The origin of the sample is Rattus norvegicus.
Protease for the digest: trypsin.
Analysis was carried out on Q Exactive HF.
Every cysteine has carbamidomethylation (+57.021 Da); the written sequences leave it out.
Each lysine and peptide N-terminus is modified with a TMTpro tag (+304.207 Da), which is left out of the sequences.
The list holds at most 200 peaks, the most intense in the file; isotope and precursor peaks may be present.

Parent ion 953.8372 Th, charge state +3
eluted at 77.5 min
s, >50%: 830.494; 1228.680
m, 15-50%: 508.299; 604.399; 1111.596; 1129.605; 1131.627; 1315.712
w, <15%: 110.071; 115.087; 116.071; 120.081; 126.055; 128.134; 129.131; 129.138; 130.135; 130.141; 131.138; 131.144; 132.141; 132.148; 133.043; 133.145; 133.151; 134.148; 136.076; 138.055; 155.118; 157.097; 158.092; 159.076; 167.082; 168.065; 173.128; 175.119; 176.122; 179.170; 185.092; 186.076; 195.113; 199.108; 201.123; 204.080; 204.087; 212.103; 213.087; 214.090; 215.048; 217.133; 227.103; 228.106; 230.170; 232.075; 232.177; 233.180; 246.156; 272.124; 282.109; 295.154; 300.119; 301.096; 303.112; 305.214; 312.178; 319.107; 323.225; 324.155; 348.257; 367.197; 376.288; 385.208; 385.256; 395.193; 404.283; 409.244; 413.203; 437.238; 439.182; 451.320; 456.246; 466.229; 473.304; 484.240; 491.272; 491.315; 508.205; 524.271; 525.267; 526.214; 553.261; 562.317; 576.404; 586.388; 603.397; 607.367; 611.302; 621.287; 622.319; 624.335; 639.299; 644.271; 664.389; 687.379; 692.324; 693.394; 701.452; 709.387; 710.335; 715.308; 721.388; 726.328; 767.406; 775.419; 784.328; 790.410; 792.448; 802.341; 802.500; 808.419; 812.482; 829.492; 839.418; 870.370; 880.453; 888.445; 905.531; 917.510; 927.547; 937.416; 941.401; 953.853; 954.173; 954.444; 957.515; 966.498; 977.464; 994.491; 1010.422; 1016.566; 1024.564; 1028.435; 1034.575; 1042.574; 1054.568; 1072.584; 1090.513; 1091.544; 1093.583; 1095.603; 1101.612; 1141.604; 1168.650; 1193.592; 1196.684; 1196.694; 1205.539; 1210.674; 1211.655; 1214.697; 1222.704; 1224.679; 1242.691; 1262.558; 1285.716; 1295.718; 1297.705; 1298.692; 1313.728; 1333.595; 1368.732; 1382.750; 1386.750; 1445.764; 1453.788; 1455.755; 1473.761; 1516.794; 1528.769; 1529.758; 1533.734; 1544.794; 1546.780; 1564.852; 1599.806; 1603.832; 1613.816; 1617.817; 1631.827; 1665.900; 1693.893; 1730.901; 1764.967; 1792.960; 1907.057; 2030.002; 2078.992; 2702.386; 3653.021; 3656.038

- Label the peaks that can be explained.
  y1 +R: 175.119
y2 +H: 312.178
y4 +PV: 508.299
y5 +V: 607.367
y6 +G: 664.389
y7 +Q: 792.448
y8 +L: 905.531
y9 +E: 1034.575
y10 +P: 1131.627
y11 +P: 1228.680
y12 +S: 1315.712
y13 +A: 1386.750
y14 +C: 1546.780
y15 +A: 1617.817
y16 +I: 1730.901
y19 +PDS: 2030.002
b1 +V: 404.283
b2 +S: 491.315
b3 +L: 604.399
b4 +P: 701.452
b5 +E: 830.494
b6 +P: 927.547
b7 +D: 1042.574
b8 +S: 1129.605
b9 +I: 1242.691
b10 +A: 1313.728
b11 +C: 1473.761
b12 +A: 1544.794
b13 +S: 1631.827
y1-NH3: 158.092
y2-NH3: 295.154
y4-NH3: 491.272
y7-NH3: 775.419
y9-H2O: 1016.566
y11-H2O: 1210.674
y11-NH3: 1211.655
y12-H2O: 1297.705
y12-NH3: 1298.692
y13-H2O: 1368.732
y14-H2O: 1528.769
y14-NH3: 1529.758
y15-H2O: 1599.806
b2-H2O: 473.304
b3-H2O: 586.388
b5-H2O: 812.482
b7-H2O: 1024.564
b8-H2O: 1111.596
b9-H2O: 1224.679
b10-H2O: 1295.718
b11-H2O: 1455.755
b13-H2O: 1613.816
a1: 376.288
a3: 576.404
a5: 802.500
a8: 1101.612
a9: 1214.697
a11: 1445.764
a12: 1516.794
a13: 1603.832
int GV: 157.097
int AS: 159.076
int SP-H2O: 167.082
int SL-CO: 173.128
int SP: 185.092
int PP: 195.113
int PE-CO: 199.108
int SL: 201.123
int AC-CO: 204.080
int PD: 213.087
int PE: 227.103
int AC: 232.075
int PDS-H2O: 282.109
int PDS: 300.119
int CAS-H2O: 301.096
int ACA: 303.112
int CAS: 319.107
int PEP: 324.155
int PDSI: 413.203
int LPEP: 437.238
int PEPD: 439.182
int PDSIA: 484.240
int PELQG: 525.267
int PEPDS: 526.214
int PPELQG: 622.319
int PELQGV: 624.335
int PEPDSI: 639.299
int PDSIAC: 644.271
imm. H: 110.071
imm. C(cam): 133.043
cleaved tag: 305.214
reporter ion: 128.134
reporter ion: 129.131
reporter ion: 129.138
reporter ion: 130.135
reporter ion: 130.141
reporter ion: 131.138
reporter ion: 131.144
reporter ion: 132.141
reporter ion: 132.148
reporter ion: 133.145
reporter ion: 133.151
reporter ion: 134.148
y1 isotope: 176.122
int PD isotope: 214.090
int PE isotope: 228.106

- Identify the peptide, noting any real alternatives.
  VSLPEPDSIACASPPELQGVPVHR - confident

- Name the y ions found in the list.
  y1, y2, y4, y5, y6, y7, y8, y9, y10, y11, y12, y13, y14, y15, y16 and y19.

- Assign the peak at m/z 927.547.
  Peak m/z 927.547 -> b6: the first 6 residues (VSLPEP), charge 1+.